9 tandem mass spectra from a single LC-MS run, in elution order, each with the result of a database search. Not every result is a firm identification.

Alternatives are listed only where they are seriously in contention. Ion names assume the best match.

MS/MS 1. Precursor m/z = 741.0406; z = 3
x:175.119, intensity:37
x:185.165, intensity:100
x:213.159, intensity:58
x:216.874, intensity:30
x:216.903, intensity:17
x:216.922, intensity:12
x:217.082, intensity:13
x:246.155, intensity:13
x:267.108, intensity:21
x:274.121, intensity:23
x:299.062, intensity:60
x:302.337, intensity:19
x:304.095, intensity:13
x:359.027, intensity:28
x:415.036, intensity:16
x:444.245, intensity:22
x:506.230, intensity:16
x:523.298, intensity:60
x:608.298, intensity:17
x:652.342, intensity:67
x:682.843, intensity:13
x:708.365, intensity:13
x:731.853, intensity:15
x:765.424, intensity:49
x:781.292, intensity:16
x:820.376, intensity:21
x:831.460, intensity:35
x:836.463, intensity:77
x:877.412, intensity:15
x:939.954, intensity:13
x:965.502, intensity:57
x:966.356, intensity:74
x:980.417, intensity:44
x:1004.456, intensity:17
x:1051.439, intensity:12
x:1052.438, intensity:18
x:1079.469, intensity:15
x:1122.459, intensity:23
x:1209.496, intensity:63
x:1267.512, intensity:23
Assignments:
m/z 185.165: a2
m/z 836.463: y7
m/z 652.342: y5
m/z 523.298: y4
m/z 213.159: b2
m/z 965.502: y8
m/z 765.424: y6
m/z 608.298: b5
m/z 939.954: y15²⁺
Proposed peptide: VLEHEKYNNQEALEGYRK via the M+1 peak - 90%
Calculated mass: 2219.0971 Da
Bond coverage: 8 of 17

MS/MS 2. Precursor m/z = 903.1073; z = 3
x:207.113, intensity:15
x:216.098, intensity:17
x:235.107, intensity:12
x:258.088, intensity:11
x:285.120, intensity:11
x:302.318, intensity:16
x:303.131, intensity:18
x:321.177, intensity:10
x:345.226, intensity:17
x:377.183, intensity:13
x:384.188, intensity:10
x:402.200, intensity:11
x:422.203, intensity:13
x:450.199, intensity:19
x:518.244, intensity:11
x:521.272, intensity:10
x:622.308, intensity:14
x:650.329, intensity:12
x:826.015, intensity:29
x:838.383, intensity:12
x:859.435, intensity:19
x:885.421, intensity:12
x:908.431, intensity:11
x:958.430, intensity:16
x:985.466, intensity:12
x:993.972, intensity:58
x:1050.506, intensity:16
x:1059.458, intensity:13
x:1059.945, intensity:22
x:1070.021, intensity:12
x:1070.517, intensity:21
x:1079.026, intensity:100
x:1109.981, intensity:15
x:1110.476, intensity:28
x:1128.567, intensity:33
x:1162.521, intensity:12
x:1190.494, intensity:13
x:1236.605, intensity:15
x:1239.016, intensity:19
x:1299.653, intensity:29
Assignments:
m/z 1079.026: y21²⁺
m/z 993.972: y19²⁺
m/z 1128.567: y22²⁺
m/z 1299.653: y12
m/z 1070.517: y21-NH3²⁺
m/z 450.199: b5
m/z 303.131: int. SSGA
m/z 216.098: int. NT
m/z 1050.506: y20²⁺
m/z 207.113: a2
m/z 1236.605: b25²⁺
m/z 622.308: y6
m/z 422.203: a5
m/z 650.329: y12²⁺
m/z 985.466: y19-NH3²⁺
m/z 1070.021: y21-H2O²⁺
m/z 838.383: y8
m/z 235.107: b2
m/z 908.431: y17²⁺
m/z 321.177: y3
Proposed peptide: FSSGAVGLGNTQTGEPHKVTDETASSK via the M+2 peak - 90%
Calculated mass: 2704.2940 Da
Bond coverage: 11 of 26

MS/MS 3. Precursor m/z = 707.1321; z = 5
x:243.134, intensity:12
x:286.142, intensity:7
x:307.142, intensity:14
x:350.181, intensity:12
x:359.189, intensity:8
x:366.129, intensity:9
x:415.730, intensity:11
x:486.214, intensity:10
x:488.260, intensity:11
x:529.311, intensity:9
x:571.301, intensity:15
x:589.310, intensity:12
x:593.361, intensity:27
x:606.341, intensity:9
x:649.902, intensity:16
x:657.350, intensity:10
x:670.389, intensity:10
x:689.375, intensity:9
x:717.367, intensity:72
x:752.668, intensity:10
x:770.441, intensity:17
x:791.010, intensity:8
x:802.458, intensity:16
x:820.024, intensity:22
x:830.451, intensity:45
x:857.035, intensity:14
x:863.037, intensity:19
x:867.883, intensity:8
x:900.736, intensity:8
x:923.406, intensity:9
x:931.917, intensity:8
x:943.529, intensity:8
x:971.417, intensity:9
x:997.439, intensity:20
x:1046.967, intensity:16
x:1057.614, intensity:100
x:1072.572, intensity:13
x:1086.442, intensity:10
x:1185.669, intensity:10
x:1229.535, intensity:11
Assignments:
m/z 717.367: b6
m/z 830.451: b7
m/z 820.024: y19³⁺
m/z 997.439: y15²⁺
m/z 863.037: y20³⁺
m/z 802.458: a7
m/z 1046.967: y16²⁺
m/z 571.301: b5-H2O
m/z 307.142: y2
m/z 1072.572: b9
m/z 243.134: int. LE
m/z 350.181: b6-H2O²⁺
m/z 589.310: b5
m/z 488.260: b4
m/z 1229.535: y19²⁺
m/z 415.730: b7²⁺
m/z 1086.442: y8
m/z 486.214: y7²⁺
m/z 752.668: y17³⁺
m/z 923.406: y14-NH3²⁺
m/z 366.129: int. SDY
m/z 689.375: a6
m/z 971.417: y7
m/z 791.010: y18³⁺
m/z 900.736: y21³⁺
m/z 359.189: b6²⁺
m/z 943.529: b8
m/z 867.883: y13²⁺
m/z 931.917: y14²⁺
Proposed peptide: RPSFTQILESDYVMQDKEYLDSYREEC[Carbamidomethyl]K via the M+2 peak - 99%
Calculated mass: 3528.6177 Da
Bond coverage: 15 of 27

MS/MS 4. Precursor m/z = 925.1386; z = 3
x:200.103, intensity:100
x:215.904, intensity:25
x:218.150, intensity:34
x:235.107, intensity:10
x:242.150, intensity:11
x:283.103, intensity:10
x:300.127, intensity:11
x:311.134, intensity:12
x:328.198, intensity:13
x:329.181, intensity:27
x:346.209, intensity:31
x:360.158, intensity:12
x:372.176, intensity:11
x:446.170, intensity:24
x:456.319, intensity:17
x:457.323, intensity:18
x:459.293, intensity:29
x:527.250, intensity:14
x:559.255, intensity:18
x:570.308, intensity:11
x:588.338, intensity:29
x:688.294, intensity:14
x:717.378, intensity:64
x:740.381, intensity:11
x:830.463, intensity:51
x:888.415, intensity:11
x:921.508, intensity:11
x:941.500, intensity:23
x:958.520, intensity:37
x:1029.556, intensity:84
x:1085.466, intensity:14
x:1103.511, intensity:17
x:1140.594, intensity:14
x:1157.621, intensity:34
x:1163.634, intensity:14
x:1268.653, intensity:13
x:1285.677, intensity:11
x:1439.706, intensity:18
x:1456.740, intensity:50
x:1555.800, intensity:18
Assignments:
m/z 200.103: b2
m/z 1029.556: y9
m/z 717.378: y6
m/z 830.463: y7
m/z 1456.740: y13
m/z 958.520: y8
m/z 1157.621: y10
m/z 218.150: y2
m/z 346.209: y3
m/z 459.293: y4
m/z 588.338: y5
m/z 329.181: y3-NH3
m/z 446.170: b4
m/z 941.500: y8-NH3
m/z 1555.800: y14
m/z 1439.706: y13-NH3
m/z 559.255: b5
m/z 1103.511: b10
m/z 1140.594: y10-NH3
m/z 688.294: b6
m/z 1268.653: y11-NH3
m/z 328.198: y3-H2O
m/z 360.158: int. MDI
m/z 888.415: b8
m/z 1285.677: y11
m/z 372.176: int. IEE
m/z 242.150: int. QI
m/z 570.308: y10-H2O²⁺
Proposed peptide: AQMDIESLNTLVGNQQAQIEELQAK via the M+2 peak - 99%
Calculated mass: 2770.3807 Da
Bond coverage: 18 of 24

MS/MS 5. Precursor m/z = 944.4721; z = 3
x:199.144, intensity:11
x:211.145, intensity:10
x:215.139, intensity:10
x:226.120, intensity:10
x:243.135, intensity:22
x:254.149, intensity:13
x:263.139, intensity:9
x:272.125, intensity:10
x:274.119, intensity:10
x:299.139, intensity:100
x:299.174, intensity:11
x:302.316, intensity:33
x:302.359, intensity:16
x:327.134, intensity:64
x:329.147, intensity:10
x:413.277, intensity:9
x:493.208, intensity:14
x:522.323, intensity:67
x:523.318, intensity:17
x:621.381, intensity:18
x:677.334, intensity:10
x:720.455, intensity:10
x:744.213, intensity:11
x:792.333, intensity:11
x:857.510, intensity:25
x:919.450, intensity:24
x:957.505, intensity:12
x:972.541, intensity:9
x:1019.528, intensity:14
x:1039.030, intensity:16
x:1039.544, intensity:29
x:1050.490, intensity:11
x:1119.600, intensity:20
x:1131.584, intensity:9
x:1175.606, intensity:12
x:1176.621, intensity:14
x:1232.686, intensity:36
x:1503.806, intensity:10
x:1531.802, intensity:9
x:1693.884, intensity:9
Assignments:
m/z 299.139: a2
m/z 522.323: y4
m/z 327.134: b2
m/z 1232.686: y10
m/z 857.510: y7
m/z 1119.600: y9
m/z 621.381: y5
m/z 1039.030: y17²⁺
m/z 957.505: y16²⁺
m/z 199.144: int. VV
m/z 299.174: int. NAI
m/z 329.147: int. VGDG
m/z 272.125: int. VGD
m/z 720.455: y6
m/z 972.541: y8
m/z 263.139: int. YV
m/z 1693.884: y14
Proposed peptide: YYVGDGVYGYYNAILFDHVVPHLR via the M+1 peak - 90%
Calculated mass: 2829.3915 Da
Bond coverage: 11 of 23

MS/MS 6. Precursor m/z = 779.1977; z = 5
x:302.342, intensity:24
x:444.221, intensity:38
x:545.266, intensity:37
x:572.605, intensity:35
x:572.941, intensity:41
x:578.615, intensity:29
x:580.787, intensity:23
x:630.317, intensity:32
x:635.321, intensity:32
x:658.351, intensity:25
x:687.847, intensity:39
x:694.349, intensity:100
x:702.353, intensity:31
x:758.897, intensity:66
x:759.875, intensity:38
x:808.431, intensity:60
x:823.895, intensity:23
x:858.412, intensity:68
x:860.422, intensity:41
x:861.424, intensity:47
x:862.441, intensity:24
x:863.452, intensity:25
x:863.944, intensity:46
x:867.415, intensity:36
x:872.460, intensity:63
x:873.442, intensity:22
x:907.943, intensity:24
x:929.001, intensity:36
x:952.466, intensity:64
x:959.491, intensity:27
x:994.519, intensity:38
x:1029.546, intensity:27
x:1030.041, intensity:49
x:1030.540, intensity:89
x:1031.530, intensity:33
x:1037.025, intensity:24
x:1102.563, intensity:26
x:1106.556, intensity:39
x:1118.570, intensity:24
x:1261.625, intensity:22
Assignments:
m/z 694.349: b13²⁺
m/z 1030.540: y19²⁺ iso1
m/z 858.412: b16-H2O²⁺
m/z 758.897: y14²⁺
m/z 952.466: b18²⁺
m/z 872.460: y16²⁺
m/z 808.431: y15²⁺
m/z 1030.041: y19²⁺
m/z 863.944: y16-NH3²⁺
m/z 1106.556: y10-H2O
m/z 444.221: y4
m/z 759.875: b14²⁺
m/z 994.519: y18²⁺
m/z 545.266: y5
m/z 929.001: y17²⁺
m/z 867.415: b16²⁺
m/z 630.317: b12²⁺
m/z 635.321: b18³⁺
m/z 702.353: y13²⁺
m/z 578.615: b16³⁺
m/z 658.351: y6
m/z 863.452: y16-H2O²⁺
m/z 907.943: b17-H2O²⁺
m/z 580.787: b11²⁺
m/z 823.895: b15²⁺
m/z 1261.625: y11
Proposed peptide: NHVGQTALHMAVQMQSVAMIQVLAAHEHSLLTPDGR via the M+1 peak - 90%
Calculated mass: 3889.9502 Da
Bond coverage: 17 of 35

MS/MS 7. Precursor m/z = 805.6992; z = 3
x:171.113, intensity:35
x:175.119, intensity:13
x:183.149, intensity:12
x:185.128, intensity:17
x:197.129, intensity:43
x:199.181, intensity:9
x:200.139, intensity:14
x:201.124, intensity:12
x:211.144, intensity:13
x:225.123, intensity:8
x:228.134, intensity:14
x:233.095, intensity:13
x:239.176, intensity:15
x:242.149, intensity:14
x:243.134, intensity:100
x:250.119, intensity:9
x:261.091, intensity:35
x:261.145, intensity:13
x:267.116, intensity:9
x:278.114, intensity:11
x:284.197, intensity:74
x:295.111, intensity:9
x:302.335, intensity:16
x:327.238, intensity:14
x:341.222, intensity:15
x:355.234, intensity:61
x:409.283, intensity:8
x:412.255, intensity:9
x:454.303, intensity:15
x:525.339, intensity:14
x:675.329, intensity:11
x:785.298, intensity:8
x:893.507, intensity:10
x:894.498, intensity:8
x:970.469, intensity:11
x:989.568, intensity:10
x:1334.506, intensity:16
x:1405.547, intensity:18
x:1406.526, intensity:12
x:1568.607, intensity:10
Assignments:
m/z 243.134: y2-H2O
m/z 284.197: b3
m/z 355.234: b4
m/z 261.091: int. ME
m/z 171.113: b2
m/z 185.128: int. LA
m/z 454.303: b5
m/z 242.149: int. AVA
m/z 327.238: a4
m/z 228.134: int. NL
m/z 525.339: b6
m/z 200.139: int. NL-CO
m/z 233.095: int. ME-CO
m/z 261.145: y2
m/z 278.114: int. NY
m/z 295.111: int. YM
m/z 267.116: int. YM-CO
m/z 250.119: int. NY-CO
Proposed peptide: GLLAVAYC[Carbamidomethyl]NLHGC[Carbamidomethyl]WENYMEL via the M+2 peak - 85%
Calculated mass: 2412.0701 Da
Bond coverage: 6 of 19

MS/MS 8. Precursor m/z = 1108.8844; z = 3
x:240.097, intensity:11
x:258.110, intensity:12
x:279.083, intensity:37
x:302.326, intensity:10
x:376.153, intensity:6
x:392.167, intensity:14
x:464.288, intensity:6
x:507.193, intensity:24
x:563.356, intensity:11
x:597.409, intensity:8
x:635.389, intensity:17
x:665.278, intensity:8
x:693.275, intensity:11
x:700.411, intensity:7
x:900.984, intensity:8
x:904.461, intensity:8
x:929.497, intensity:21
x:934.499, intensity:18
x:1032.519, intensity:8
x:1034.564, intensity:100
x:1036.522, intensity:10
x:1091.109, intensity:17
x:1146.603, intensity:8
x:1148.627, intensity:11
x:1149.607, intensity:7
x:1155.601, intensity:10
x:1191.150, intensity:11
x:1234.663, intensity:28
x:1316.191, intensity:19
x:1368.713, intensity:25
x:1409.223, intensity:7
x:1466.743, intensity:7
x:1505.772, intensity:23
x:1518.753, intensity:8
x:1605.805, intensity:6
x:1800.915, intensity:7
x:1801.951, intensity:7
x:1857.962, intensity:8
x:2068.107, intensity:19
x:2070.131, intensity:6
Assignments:
m/z 1034.564: y19²⁺
m/z 279.083: b2
m/z 1234.663: y23²⁺
m/z 1368.713: y12
m/z 507.193: b4
m/z 1505.772: y13
m/z 929.497: y17²⁺
m/z 2068.107: y19
m/z 1316.191: y24²⁺
m/z 934.499: y8
m/z 1091.109: y20²⁺
m/z 635.389: y5
m/z 392.167: b3
m/z 563.356: int. PIGPVV
m/z 1191.150: y22²⁺
m/z 1148.627: y10
m/z 693.275: b5
m/z 665.278: a5
m/z 900.984: y16²⁺
m/z 1857.962: y17
m/z 1409.223: y25²⁺
m/z 1466.743: y26²⁺
m/z 376.153: int. M[Oxidation]ID
m/z 464.288: int. PIGPV
Proposed peptide: MM[Oxidation]IDWYSAEIPIGPVVHGYLTPSDIFISR via the M+1 peak - 50%; M[Oxidation]MIDWYSAEIPIGPVVHGYLTPSDIFISR via the M+1 peak - 45%
Too few site-determining ions to place the modification firmly.

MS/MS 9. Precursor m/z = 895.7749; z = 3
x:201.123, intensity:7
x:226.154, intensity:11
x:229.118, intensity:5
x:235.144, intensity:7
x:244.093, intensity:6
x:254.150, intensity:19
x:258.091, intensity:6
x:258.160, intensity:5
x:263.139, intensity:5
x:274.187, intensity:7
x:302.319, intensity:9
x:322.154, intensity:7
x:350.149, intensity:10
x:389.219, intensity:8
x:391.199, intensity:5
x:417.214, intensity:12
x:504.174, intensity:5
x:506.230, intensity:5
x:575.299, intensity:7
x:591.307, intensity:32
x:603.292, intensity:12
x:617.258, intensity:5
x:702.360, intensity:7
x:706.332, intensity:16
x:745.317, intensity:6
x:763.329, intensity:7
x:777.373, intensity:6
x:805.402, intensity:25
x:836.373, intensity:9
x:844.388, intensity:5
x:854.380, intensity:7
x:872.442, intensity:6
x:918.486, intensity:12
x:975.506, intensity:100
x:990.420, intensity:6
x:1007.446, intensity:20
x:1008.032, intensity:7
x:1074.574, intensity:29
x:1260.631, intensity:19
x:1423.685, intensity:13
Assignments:
m/z 975.506: y8
m/z 591.307: y4
m/z 1074.574: y9
m/z 805.402: y6
m/z 1007.446: b8
m/z 254.150: int. PGV
m/z 706.332: y5
m/z 417.214: int. PGVY
m/z 603.292: int. PGVYW
m/z 918.486: y7
m/z 350.149: int. YW
m/z 763.329: b6
m/z 702.360: int. PGVYWV
m/z 274.187: y2
m/z 322.154: int. YW-CO
m/z 235.144: a2
m/z 244.093: int. QD
m/z 745.317: b6-H2O
m/z 990.420: b8-NH3
m/z 617.258: b5-NH3
m/z 263.139: b2
m/z 504.174: int. DQEM
m/z 391.199: b3
Proposed peptide: YVQDQEMIPGVYWVGIVDWMVR via the M+2 peak - 99%
Calculated mass: 2682.2975 Da
Bond coverage: 11 of 21

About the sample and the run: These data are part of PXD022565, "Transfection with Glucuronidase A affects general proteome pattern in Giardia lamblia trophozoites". The biological material was derived from Giardia duodenalis assemblage B. The enzyme used for digestion was trypsin. Instrument: Q Exactive HF, HCD.